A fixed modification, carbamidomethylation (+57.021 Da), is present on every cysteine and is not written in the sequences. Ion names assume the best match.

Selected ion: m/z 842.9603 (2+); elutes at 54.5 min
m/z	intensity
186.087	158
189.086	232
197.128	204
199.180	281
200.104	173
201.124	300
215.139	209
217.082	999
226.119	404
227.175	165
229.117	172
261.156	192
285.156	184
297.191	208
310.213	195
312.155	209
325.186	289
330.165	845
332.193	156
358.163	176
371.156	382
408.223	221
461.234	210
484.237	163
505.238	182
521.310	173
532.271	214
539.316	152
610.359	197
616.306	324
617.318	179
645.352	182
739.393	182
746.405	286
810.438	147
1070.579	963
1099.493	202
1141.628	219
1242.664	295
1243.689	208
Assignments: 261.156 y2, 332.193 y3, 461.234 y4, 532.271 y5, 645.352 y6, 746.405 y7, 1070.579 y11, 1141.628 y12, 1242.664 y13, 217.082 b2, 330.165 b3, 312.155 b3-H2O, 189.086 a2, 186.087 internal AN, 197.128 internal IT-H2O, 199.180 internal LI-CO, 201.124 internal VT, 215.139 internal IT, 226.119 internal PAG, 227.175 internal LI, 229.117 internal DL, 325.186 internal PAGV, 539.316 internal PAGVTL
Proposed peptide: TDLITAPAGVTLAEANK 99%
Modifications: none
Calculated monoisotopic mass: 1683.9043 Da
Mass error: +1.0 ppm
Backbone bonds with an ion: 11 of 16
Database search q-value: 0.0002
From protein: Inosine-5'-monophosphate dehydrogenase (MMYC01_209257, A0A175VTH6)
Precursor neutral mass: 1683.906 Da
Cleavage: one end was not made by the enzyme
Order not shown by the fragments: T1-D2, P7-V10, N16-K17

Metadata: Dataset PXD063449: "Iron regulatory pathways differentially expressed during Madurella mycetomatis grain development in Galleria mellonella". The sample analysed here came from Madurella mycetomatis. Madurella mycetomatis grain formation was studied in a Galleria mellonella larval infection model by transcriptomics. Conditions of this sample: strain: MM55; material: mycelia; treatment: iron limitation; time: 7 days; medium: iron-deplete yeast nitrogen base with glucose and glutamine, pH 6.5; extract: SDS lysate, FASP tryptic digest. The protease here was trypsin. Precursors were fragmented using HCD; instrument: Q Exactive.